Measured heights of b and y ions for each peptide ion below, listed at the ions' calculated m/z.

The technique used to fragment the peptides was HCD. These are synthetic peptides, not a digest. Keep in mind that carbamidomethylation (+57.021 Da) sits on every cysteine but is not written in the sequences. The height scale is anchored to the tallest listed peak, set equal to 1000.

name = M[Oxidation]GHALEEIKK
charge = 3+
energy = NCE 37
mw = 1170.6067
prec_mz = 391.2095
#m/z  intensity  Annotation
147.113  696  y1
194.650  161  y3(2+)
207.084  18  b4(2+)
275.208  1000  y2
342.123  482  b3
388.292  322  y3
413.160  250  b4
484.282  36  y8(2+)
517.334  232  y4
526.244  107  b5
646.377  232  y5
655.287  54  b6
759.461  54  y6
784.329  18  b7
830.498  54  y7
//

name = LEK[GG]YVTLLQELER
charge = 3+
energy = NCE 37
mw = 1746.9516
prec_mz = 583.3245
#m/z  intensity  Annotation
175.119  260  y1
209.126  10  y3(2+)
243.134  110  b2
304.162  110  y2
417.246  300  y3
424.729  20  b6(2+)
485.272  110  b3
546.288  530  y4
648.335  90  b4
674.347  1000  y5
747.404  90  b5
787.431  590  y6
848.451  140  b6
900.515  160  y7
961.535  100  b7
1001.563  120  y8
1100.631  40  y9
1263.694  20  y10
//

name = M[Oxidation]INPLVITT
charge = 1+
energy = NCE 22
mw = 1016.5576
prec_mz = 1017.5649
#m/z  intensity  Annotation
261.127  40  b2
375.170  110  b3
472.222  20  b4
585.307  250  b5
643.403  320  y6
684.375  1000  b6
757.445  90  y7
797.459  830  b7
870.529  20  y8
898.507  280  b8
//

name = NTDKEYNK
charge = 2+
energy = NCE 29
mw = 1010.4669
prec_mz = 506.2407
#m/z  intensity  Annotation
147.113  500  y1
216.098  500  b2
261.156  300  y2
331.125  110  b3
341.182  70  y5(2+)
398.695  160  y6(2+)
424.219  300  y3
449.219  890  y7(2+)
459.220  60  b4
553.262  410  y4
588.262  210  b5
681.357  400  y5
751.326  190  b6
796.384  1000  y6
865.369  170  b7
897.431  230  y7
//